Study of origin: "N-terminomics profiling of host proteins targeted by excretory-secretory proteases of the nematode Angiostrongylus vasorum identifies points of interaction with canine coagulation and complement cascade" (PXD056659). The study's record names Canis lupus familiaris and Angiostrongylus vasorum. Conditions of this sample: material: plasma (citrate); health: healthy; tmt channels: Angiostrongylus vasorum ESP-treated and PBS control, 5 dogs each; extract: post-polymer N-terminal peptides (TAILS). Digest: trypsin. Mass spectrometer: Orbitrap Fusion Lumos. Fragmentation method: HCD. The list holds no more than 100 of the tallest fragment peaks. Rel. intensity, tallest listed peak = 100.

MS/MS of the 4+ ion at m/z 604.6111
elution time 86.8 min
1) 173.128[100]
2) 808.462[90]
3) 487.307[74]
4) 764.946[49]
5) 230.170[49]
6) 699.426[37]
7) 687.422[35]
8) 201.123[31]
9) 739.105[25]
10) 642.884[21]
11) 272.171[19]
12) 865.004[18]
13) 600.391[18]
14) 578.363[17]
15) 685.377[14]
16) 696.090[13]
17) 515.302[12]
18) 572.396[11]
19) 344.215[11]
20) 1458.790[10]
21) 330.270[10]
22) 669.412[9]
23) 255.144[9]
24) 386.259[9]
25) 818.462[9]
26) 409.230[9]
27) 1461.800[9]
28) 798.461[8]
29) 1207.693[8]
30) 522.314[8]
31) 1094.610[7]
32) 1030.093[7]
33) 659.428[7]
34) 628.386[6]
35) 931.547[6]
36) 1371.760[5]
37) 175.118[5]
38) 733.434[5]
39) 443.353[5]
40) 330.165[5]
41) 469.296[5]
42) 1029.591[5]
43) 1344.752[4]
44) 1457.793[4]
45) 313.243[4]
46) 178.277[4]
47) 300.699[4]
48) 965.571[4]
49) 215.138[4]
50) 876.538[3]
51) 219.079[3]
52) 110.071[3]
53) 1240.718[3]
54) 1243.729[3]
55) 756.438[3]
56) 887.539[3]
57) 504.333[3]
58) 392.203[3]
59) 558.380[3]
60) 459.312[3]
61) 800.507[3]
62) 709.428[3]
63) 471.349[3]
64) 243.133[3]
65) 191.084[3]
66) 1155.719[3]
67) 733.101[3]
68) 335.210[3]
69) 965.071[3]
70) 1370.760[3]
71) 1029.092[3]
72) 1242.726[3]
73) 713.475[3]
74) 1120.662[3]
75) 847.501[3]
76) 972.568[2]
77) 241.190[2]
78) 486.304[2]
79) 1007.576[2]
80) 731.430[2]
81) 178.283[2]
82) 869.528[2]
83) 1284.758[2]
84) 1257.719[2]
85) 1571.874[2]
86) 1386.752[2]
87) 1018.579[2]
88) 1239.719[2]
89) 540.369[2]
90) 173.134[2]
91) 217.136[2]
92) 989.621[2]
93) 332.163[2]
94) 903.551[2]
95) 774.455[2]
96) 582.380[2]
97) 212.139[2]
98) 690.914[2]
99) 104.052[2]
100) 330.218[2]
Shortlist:
1) SIEK[+229.1629]ISMLEK[+229.1629]IYIHPR | 0.99
Formula: C105[13C]8H189N25[15N]2O28S; Mass error: +1.1 ppm; Explained intensity: 78%; Bonds covered: 14 of 15; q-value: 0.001; Protein: Prothrombin (F2, A0A8C0SEK6); Position in protein: 485-500; Stretches of unproven order: S1-I2
Fragment matches: 175.118 -> y1; 272.171 -> y2; 409.230 -> y3; 522.314 -> y4; 685.377 -> y5; 798.461 -> y6; 1155.719 -> y7; 578.363 -> y7++; 1284.758 -> y8; 642.884 -> y8++; 699.426 -> y9++; 764.946 -> y10++; 808.462 -> y11++; 865.004 -> y12++; 696.090 -> y13+++; 739.105 -> y14+++; 201.123 -> b2; 330.165 -> b3; 687.422 -> b4; 344.215 -> b4++; 800.507 -> b5; 887.539 -> b6; 1018.579 -> b7; 255.144 -> y2-NH3; 392.203 -> y3-NH3; 690.914 -> y9-NH3++; 756.438 -> y10-NH3++; 669.412 -> b4-H2O; 335.210 -> b4-H2O++; 869.528 -> b6-H2O; 173.128 -> a2; 659.428 -> a4; 191.084 -> int(SM-CO); 215.138 -> int(IE-CO); 219.079 -> int(SM); 243.133 -> int(IE); 332.163 -> int(ISM); 443.353 -> int(K[+229.1629]I-CO); 459.312 -> int(EK[+229.1629]-CO); 469.296 -> int(EK[+229.1629]-H2O); 471.349 -> int(K[+229.1629]I); 487.307 -> int(EK[+229.1629]); 540.369 -> int(K[+229.1629]IS-H2O); 558.380 -> int(K[+229.1629]IS); 582.380 -> int(IEK[+229.1629]-H2O); 600.391 -> int(IEK[+229.1629]); 713.475 -> int(IEK[+229.1629]I); 731.430 -> int(MLEK[+229.1629]); 104.052 -> M immonium; 110.071 -> H immonium; 230.170 -> tag ion